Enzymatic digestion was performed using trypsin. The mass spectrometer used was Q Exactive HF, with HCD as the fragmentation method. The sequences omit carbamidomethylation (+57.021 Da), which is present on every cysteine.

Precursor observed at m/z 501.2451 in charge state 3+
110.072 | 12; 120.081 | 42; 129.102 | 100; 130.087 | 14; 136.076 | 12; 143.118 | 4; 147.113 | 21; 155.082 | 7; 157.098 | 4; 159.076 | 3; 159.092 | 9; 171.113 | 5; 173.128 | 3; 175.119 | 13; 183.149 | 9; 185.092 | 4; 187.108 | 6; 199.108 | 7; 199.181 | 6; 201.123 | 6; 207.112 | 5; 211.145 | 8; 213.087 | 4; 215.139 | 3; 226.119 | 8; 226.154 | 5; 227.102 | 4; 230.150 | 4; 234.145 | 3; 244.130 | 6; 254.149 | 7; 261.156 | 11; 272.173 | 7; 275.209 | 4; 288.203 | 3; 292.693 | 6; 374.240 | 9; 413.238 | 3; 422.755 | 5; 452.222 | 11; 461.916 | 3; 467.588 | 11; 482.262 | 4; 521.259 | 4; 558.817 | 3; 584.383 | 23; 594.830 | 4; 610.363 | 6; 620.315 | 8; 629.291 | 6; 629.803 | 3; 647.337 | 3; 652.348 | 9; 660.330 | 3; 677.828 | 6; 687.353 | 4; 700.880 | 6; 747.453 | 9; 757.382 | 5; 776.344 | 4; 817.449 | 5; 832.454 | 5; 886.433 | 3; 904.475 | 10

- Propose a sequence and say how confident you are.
  FPEELEHVESASK
ID confidence: 0.99

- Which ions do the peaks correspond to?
  H immonium: 110.07
F immonium: 120.08
y1-H2O: 129.10
y1-NH3: 130.09
y1: 147.11
y2: 234.15
y12 3+: 452.22
y5: 521.26
y6: 620.32
y11 2+: 629.29
y12 2+: 677.83
y7: 757.38
y8: 886.43